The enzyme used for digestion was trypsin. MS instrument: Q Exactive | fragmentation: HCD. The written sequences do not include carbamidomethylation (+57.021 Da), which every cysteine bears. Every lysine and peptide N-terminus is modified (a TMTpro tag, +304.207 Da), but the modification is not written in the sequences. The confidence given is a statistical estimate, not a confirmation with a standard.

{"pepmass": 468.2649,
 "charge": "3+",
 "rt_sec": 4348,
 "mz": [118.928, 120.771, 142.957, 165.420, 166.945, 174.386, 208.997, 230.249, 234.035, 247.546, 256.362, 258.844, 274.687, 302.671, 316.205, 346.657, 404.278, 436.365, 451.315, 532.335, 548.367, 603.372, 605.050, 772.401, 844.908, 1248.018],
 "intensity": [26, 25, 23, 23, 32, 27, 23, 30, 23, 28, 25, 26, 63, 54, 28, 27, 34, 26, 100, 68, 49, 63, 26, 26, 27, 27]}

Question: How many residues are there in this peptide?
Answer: A total of 8 residues.

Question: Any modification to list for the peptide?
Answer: Yes, phosphorylation on T6.

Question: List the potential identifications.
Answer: VAGAAT[Phospho]PK
Assignment confidence: 99%

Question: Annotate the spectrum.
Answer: 451.32: y1 | 548.37: y2 | 274.69: y2^2+ | 404.28: b1 | 532.34: b3 | 603.37: b4 | 316.21: y3-H3PO4^2+

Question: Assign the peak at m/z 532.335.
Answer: That's b3 at m/z 532.335, in other words the first 3 residues (VAG), charge 1+.

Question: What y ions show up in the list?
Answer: y1 and y2.

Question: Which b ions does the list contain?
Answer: b1, b3 and b4.